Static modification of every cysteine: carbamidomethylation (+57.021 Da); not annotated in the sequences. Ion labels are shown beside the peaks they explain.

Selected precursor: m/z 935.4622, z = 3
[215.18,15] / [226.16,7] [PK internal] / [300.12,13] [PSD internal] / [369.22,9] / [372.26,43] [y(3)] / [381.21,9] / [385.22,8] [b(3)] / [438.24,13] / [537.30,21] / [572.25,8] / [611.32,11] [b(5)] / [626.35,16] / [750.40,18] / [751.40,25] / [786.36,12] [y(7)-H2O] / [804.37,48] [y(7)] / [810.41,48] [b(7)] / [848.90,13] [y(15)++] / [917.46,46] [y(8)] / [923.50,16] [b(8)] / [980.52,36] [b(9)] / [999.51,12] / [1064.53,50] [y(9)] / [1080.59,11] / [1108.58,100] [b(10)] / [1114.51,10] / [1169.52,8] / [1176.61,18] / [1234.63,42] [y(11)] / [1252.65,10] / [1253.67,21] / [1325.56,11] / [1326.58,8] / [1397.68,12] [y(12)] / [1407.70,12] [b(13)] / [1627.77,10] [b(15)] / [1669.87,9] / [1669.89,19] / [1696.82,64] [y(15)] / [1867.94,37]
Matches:
1. ERVPEAQLGQPSDYGLFLSDDDPKK	0.99
Modifications: none; Molecular formula: C123H190N32O43; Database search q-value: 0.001; Protein's organism: Danio rerio

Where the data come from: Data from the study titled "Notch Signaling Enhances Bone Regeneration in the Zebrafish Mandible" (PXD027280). The sample derives from Danio rerio. Recorded for this sample: material: regenerating mandible tissue. Cleavage enzyme: trypsin. These spectra were measured on Q Exactive HF. The software merged each recognised isotope cluster into one peak at charge 1.